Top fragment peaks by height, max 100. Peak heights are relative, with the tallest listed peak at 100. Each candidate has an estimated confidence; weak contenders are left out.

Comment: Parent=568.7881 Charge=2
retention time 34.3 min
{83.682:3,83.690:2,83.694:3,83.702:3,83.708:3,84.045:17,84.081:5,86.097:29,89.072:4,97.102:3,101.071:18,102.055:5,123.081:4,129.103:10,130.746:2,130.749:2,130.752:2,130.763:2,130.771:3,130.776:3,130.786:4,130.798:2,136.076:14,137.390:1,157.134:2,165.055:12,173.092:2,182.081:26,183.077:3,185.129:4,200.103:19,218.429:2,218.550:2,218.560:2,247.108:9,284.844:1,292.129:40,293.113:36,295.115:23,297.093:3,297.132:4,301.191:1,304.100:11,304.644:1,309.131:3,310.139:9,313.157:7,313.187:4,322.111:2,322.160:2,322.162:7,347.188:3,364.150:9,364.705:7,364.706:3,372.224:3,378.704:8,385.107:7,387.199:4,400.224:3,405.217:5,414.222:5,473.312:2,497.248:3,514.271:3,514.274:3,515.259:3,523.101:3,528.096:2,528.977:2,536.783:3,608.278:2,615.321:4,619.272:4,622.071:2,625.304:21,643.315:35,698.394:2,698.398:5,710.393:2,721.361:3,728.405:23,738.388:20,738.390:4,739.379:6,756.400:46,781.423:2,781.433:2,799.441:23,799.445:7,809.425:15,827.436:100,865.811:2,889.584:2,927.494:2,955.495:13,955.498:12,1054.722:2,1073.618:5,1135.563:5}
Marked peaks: imm(E-H2O) (84.045), imm(L/I) (86.097), imm(Q) (101.071), a1 (102.055), imm(Y) (136.076), internal LA-CO (157.134), y1 (182.081), internal LA (185.129), internal AQ (200.103), y2-H2O (292.129), y2-NH3 (293.113), y2 (310.139), b5-H2O^2+ (313.157), internal QLA (313.187), b5^2+ (322.162), y3-NH3 (364.150), b6^2+ (378.704), b3 (387.199), b7-H2O^2+ (405.217), b7^2+ (414.222), b4-H2O (497.248), internal TRQQ (514.274), b4 (515.259), a5 (615.321), b5-H2O (625.304), b5 (643.315), a6 (728.405), b6-H2O (738.390), b6-NH3 (739.379), b6 (756.400), a7 (799.441), b7-H2O (809.425), b7 (827.436), b8 (955.495)
Sequence: ETRQQLAQY (confidence 99%)
Chemical formula: C48H77N15O17
Precursor error: -0.5 ppm
Explained intensity: 68%
Cleavages seen: 6 of 8
Taxon: Homo sapiens
Precursor neutral mass: 1135.562 Da
Stretches of unproven order: E1-R3

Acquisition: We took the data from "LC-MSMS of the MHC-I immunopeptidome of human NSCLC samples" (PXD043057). Source species: Homo sapiens. Sample conditions: material: lung tumor tissue; clinical group: non-small cell lung carcinoma; extract: MHC class I immunoprecipitation (W6/32), eluted peptides. Note that the peptides were measured with no protease digestion. Data were collected on orbitrap.